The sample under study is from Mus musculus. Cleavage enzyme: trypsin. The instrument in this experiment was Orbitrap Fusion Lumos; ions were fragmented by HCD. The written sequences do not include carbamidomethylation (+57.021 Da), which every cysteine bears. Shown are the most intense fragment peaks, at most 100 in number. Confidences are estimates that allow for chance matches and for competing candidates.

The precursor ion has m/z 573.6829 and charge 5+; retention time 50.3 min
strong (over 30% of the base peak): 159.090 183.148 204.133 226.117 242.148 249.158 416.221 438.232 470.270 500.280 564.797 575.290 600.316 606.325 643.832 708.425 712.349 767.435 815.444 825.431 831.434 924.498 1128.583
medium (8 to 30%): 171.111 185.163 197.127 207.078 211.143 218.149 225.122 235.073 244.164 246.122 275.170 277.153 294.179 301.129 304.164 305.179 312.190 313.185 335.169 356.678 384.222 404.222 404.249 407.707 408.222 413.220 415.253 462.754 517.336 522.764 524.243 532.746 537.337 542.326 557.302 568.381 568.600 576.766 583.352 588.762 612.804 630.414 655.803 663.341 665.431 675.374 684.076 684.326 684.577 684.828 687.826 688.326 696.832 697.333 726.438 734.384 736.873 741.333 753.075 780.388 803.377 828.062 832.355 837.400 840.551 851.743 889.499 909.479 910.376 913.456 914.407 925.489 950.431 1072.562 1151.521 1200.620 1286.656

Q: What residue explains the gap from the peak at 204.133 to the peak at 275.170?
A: That is a gap of 71.037, so it matches alanine (A) (residue mass 71.037).

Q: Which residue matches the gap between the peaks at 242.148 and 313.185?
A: A gap of 71.037 fits alanine (A), residue mass 71.037.

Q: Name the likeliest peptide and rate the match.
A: LQAAVGTHEHFNSWSAGFVIHHYAGK
Conf.: secure

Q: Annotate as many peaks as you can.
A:
ion	m/z
y12^2+	643.83
y7	825.43
y6	712.35
b2	242.15
y11^2+	600.32
immonium W	159.09
y5	575.29
y2	204.13
y8	924.50
y10^2+	564.80
y4	438.23
y10	1128.58
b13^2+ isotope	697.33
y3	275.17
b4	384.22
y12	1286.66
y6^2+	356.68
b2-NH3	225.12
y8^2+	462.75
b13^2+	696.83
b3	313.19
b13-H2O^2+ isotope	688.33
y15^2+	837.40
y13^2+	736.87
y14^2+	780.39
b10^2+	522.76
int. GFV	304.16
y7^2+	413.22
b13-H2O^2+	687.83

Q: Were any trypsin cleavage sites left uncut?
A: None were missed.

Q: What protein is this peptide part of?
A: Unconventional myosin-If (Myo1f, P70248), residues 483 to 508.

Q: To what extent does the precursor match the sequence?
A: Since the calculated m/z is 573.6861, the error works out to -5.6 ppm.